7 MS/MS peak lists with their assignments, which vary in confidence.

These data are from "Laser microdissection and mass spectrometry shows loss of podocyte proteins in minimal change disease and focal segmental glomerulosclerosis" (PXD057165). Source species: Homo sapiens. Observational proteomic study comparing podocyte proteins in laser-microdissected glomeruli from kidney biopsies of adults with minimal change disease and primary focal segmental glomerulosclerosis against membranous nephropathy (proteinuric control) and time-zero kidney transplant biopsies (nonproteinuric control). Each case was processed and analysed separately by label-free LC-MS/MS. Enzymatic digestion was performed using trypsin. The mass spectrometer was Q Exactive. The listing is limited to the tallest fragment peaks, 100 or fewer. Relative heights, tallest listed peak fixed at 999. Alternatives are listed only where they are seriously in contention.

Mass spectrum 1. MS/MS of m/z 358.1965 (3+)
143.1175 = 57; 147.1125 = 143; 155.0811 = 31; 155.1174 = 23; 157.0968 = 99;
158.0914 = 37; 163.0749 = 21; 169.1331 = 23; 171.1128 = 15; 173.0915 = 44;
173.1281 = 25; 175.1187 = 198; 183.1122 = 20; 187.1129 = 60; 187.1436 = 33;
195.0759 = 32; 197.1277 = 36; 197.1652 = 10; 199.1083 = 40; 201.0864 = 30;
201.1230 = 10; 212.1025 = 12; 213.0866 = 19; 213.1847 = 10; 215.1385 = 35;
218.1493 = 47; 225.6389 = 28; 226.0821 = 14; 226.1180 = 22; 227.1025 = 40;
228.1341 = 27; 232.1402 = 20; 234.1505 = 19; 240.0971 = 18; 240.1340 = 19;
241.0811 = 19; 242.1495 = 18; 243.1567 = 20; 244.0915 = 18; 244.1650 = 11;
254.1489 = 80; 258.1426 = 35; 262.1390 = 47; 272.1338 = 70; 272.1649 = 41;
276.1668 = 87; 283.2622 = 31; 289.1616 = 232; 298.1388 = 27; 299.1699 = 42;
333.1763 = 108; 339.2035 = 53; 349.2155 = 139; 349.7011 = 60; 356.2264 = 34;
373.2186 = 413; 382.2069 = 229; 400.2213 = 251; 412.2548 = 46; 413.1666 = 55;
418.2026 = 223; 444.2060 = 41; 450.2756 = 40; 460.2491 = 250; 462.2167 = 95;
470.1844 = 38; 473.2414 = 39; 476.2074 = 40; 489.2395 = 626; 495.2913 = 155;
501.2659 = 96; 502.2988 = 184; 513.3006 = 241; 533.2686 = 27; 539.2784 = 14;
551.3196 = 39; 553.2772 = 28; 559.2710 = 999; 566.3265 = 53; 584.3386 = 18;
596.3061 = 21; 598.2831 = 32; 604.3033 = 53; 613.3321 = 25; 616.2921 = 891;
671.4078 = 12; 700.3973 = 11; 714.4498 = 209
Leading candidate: EK(me)QLAAENR - more likely than not, 70%; else E(me)KQLAAENR - less likely, 20%
Positional isomers that this scan does not fully resolve.
Source protein: Myosin-9 (MYH9, P35579) | Protein positions: 859-867
Interpreted peaks, taking the likeliest candidate: [(175.1187, "y1"), (289.1616, "y2"), (418.2026, "y3"), (489.2395, "y4"), (400.2213, "b3"), (513.3006, "b4"), (584.3386, "b5"), (158.0914, "y1-NH3"), (272.1338, "y2-NH3"), (254.1489, "b2-H2O"), (382.2069, "b3-H2O"), (495.2913, "b4-H2O"), (566.3265, "b5-H2O"), (244.1650, "a2")]

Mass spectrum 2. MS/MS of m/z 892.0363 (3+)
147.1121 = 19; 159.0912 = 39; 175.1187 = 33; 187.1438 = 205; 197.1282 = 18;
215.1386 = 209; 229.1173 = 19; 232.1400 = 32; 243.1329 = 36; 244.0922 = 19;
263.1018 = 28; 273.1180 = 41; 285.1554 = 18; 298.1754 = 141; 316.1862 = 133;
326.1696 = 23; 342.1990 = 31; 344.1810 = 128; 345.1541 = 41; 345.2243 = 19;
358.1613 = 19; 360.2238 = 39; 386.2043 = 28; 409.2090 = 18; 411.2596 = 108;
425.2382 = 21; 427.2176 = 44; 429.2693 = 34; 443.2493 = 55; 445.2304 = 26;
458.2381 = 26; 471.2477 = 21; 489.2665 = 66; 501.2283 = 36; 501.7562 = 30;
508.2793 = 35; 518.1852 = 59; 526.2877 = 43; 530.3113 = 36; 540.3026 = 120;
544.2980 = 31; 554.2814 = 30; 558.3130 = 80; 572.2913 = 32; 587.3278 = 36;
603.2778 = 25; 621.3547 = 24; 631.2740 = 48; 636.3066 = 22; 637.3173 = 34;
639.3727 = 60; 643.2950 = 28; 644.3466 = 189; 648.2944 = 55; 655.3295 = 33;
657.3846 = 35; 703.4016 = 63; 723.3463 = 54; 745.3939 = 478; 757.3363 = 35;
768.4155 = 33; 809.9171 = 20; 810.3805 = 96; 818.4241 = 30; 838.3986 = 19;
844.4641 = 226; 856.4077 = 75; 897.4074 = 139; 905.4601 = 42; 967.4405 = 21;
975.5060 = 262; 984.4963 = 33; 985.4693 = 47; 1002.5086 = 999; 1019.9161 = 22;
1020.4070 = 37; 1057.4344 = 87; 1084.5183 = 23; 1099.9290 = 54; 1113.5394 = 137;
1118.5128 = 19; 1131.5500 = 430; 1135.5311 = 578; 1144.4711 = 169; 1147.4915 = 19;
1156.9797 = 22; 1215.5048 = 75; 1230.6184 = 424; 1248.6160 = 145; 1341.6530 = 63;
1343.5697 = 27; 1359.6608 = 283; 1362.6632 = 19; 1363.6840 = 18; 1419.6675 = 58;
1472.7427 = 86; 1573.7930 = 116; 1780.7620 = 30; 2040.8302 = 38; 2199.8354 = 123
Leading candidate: FGGTIC(cam)SGDIWDQASC(cam)SSSTTC(cam)VR and a sodium ion in place of a proton (+21.982 Da), position not fixed by the fragments - about even, 40%; else anything else - about even, 60%
Interpreted peaks: [(175.1187, "y1"), (636.3066, "y5"), (723.3463, "y6"), (810.3805, "y7"), (897.4074, "y8"), (1057.4344, "y9"), (1144.4711, "y10"), (1215.5048, "y11"), (1343.5697, "y12"), (1019.9161, "y18++"), (1099.9290, "y19++"), (345.1541, "b4-H2O"), (458.2381, "b5-H2O"), (159.0912, "imm(W)")]

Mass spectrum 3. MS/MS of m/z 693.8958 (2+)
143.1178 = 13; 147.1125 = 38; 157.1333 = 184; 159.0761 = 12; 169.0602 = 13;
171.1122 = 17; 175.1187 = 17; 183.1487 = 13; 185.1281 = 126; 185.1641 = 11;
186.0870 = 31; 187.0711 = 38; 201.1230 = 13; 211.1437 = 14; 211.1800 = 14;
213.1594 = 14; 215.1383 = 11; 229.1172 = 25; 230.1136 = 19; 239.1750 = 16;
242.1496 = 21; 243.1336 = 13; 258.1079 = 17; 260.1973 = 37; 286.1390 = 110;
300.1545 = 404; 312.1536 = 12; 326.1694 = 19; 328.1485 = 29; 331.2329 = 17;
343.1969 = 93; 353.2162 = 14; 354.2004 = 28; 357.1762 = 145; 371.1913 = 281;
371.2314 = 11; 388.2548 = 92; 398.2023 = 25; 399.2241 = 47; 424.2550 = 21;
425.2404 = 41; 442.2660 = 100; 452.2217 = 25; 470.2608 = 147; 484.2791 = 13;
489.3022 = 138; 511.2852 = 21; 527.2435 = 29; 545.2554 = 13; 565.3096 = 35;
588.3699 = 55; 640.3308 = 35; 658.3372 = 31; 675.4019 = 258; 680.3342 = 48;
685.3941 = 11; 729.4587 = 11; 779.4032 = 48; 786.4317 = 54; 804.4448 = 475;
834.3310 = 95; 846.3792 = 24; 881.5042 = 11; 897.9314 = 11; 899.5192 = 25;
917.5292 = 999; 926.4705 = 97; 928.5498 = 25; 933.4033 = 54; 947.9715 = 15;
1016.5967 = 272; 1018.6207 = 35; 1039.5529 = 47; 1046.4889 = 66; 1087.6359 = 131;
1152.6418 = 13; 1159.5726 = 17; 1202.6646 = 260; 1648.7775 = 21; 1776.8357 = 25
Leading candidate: no reliable match

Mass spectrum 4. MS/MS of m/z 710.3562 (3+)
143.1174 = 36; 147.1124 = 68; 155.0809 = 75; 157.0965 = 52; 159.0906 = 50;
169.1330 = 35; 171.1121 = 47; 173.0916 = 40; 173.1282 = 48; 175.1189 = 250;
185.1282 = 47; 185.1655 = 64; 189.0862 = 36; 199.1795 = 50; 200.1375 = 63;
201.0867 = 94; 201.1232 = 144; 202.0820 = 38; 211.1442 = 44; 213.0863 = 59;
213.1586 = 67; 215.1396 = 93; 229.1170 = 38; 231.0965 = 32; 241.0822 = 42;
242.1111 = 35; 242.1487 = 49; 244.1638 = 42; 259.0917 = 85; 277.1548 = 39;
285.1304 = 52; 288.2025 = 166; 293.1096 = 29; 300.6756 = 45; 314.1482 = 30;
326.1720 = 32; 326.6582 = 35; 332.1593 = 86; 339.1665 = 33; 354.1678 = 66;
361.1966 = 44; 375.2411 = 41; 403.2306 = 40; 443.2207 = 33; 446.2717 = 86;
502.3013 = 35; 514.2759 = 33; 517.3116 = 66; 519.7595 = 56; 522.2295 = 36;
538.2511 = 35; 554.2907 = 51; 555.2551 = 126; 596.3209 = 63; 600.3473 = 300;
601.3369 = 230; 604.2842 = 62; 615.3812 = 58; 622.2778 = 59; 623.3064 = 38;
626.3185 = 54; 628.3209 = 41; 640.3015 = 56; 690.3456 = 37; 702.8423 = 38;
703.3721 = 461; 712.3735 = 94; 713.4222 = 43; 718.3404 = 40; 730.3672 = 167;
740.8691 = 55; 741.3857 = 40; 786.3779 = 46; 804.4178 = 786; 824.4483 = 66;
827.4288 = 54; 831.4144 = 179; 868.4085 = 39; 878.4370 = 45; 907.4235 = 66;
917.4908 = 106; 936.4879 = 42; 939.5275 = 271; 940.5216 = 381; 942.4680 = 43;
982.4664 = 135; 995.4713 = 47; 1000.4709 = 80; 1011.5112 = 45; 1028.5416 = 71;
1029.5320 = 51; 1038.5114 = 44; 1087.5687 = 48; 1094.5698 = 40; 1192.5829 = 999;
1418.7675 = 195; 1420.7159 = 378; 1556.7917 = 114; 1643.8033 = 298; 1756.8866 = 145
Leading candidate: (+26)-AGSPFSPPPSSSSLTGEAAISR - more likely than not, 75%; else anything else - less likely, 25%
Interpreted peaks: [(175.1189, "y1"), (375.2411, "y3"), (446.2717, "y4"), (517.3116, "y5"), (703.3721, "y7"), (804.4178, "y8"), (917.4908, "y9"), (730.3672, "y15++"), (1556.7917, "y16"), (1643.8033, "y17"), (155.0809, "b2"), (242.1111, "b3"), (339.1665, "b4"), (555.2551, "b6-H2O"), (314.1482, "int(SPF-H2O)"), (332.1593, "int(SPF)")]

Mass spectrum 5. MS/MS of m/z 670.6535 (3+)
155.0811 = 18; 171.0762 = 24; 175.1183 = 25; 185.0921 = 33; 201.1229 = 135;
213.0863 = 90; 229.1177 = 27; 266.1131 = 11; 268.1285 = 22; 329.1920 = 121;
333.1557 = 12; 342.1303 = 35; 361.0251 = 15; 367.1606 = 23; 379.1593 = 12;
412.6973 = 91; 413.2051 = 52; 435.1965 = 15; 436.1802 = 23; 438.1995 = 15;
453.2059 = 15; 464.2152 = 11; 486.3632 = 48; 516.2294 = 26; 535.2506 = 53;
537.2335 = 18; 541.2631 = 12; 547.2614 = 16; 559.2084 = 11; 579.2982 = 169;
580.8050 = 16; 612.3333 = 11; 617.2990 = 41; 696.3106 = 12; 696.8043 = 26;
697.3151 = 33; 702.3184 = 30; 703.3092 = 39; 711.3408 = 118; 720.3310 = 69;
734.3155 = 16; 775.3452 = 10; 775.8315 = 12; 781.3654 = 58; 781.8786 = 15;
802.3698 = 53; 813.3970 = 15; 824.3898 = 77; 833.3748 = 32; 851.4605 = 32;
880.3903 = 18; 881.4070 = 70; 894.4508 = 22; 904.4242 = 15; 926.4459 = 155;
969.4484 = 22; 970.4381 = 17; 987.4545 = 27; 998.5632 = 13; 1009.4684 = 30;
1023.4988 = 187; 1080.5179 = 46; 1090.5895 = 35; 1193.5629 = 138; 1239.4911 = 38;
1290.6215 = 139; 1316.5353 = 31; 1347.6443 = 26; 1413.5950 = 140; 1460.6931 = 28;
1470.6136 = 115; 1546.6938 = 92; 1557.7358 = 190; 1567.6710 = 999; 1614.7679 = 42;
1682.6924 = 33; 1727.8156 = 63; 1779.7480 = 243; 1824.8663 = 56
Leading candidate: QGPP(ox)GPP(ox)GPP(ox)GPP(ox)SFP(ox)GPHR - more likely than not, 65%; else anything else - less likely, 35%
Interpreted peaks: [(175.1183, "y1"), (579.2982, "y5"), (813.3970, "y7"), (926.4459, "y8"), (1023.4988, "y9"), (1080.5179, "y10"), (1193.5629, "y11"), (1290.6215, "y12"), (1347.6443, "y13"), (1460.6931, "y14"), (1557.7358, "y15"), (1614.7679, "y16"), (1727.8156, "y17"), (1824.8663, "y18"), (453.2059, "b5"), (720.3310, "b8"), (987.4545, "b11"), (904.4242, "y18-NH3++"), (266.1131, "b3-NH3"), (379.1593, "b4-NH3"), (435.1965, "b5-H2O"), (436.1802, "b5-NH3"), (702.3184, "b8-H2O"), (703.3092, "b8-NH3"), (969.4484, "b11-H2O"), (268.1285, "int(GPP(ox))"), (438.1995, "int(P(ox)GPP(ox)G)"), (535.2506, "int(PP(ox)GPP(ox)G)")]

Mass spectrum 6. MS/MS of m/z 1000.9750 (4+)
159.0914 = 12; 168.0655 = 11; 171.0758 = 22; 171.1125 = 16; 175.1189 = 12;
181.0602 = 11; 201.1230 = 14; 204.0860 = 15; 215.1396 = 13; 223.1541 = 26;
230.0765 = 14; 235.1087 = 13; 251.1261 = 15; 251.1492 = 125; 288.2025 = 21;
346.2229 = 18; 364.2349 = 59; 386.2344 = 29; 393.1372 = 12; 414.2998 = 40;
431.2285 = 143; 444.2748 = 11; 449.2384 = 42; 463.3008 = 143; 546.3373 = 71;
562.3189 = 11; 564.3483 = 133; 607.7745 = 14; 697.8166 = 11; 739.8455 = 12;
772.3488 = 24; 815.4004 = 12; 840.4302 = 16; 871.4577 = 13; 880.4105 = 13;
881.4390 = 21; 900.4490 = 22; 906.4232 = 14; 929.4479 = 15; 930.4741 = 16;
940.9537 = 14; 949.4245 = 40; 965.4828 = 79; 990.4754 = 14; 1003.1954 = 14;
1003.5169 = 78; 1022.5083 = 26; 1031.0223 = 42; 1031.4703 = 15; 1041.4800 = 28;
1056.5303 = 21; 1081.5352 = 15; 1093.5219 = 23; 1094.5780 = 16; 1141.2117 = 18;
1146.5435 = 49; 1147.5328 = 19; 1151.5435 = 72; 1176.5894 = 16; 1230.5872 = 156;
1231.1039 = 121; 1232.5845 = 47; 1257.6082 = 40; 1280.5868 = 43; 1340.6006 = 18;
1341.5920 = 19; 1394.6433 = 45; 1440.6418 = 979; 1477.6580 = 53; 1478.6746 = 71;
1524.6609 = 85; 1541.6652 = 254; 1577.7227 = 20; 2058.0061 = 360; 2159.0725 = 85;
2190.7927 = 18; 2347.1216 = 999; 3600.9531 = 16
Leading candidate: HLIVTPSGC(cam)GEQ(deam)NM(ox)IGMTPTVIAVHYLDETEQWEK - more likely than not, 70%; else HLIVTPSGC(cam)GEQN(deam)M(ox)IGMTPTVIAVHYLDETEQWEK - less likely, 25%
Positional isomers that this scan does not fully resolve.
Source protein: Complement C3 (C3, P01024) | Protein positions: 1002-1036
Interpreted peaks, taking the likeliest candidate: [(949.4245, "y7"), (1340.6006, "y10"), (1477.6580, "y11"), (930.4741, "y15++"), (2058.0061, "y17"), (2159.0725, "y18"), (2347.1216, "y20"), (1230.5872, "y21++"), (251.1492, "b2"), (364.2349, "b3"), (463.3008, "b4"), (564.3483, "b5"), (965.4828, "b9"), (1022.5083, "b10"), (1151.5435, "b11"), (1280.5868, "b12"), (1394.6433, "b13"), (697.8166, "b13++"), (1541.6652, "b14"), (346.2229, "b3-H2O"), (546.3373, "b5-H2O"), (1524.6609, "b14-NH3"), (223.1541, "a2"), (171.1125, "int(IG)"), (201.1230, "int(VT)"), (159.0914, "imm(W)")]

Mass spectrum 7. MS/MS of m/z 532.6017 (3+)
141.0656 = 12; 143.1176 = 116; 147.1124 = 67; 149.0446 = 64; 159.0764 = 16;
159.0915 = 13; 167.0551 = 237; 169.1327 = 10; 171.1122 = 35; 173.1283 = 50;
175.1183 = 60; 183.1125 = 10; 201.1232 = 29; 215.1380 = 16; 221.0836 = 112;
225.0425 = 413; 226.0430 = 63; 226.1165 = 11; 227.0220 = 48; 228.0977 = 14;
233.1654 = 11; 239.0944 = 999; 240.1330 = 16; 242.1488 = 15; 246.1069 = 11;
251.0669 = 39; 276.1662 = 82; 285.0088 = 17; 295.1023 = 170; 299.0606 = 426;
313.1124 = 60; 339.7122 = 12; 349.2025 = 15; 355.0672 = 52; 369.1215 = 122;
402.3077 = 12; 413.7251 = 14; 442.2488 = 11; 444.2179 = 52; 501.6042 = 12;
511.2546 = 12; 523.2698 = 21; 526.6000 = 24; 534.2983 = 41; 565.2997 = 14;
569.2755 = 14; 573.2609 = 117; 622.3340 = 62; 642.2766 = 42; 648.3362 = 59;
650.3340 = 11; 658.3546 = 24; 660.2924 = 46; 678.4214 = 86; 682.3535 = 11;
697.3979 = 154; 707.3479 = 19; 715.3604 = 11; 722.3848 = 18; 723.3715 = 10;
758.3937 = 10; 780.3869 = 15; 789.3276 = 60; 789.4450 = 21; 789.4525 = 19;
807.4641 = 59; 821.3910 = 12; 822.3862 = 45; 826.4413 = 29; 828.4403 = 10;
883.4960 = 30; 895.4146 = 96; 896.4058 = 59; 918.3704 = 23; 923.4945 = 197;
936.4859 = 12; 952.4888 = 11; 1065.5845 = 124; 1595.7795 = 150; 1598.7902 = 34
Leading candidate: RGETESEEFEK(me)LK - less likely, 35%; else anything else - more likely than not, 65%
Interpreted peaks: [(147.1124, "y1"), (402.3077, "y3"), (678.4214, "y5"), (339.7122, "y5++"), (807.4641, "y6"), (936.4859, "y7"), (444.2179, "b4"), (573.2609, "b5"), (660.2924, "b6"), (789.3276, "b7"), (918.3704, "b8"), (789.4525, "y6-H2O"), (642.2766, "b6-H2O"), (526.6000, "prec-H2O+++"), (1595.7795, "prec")]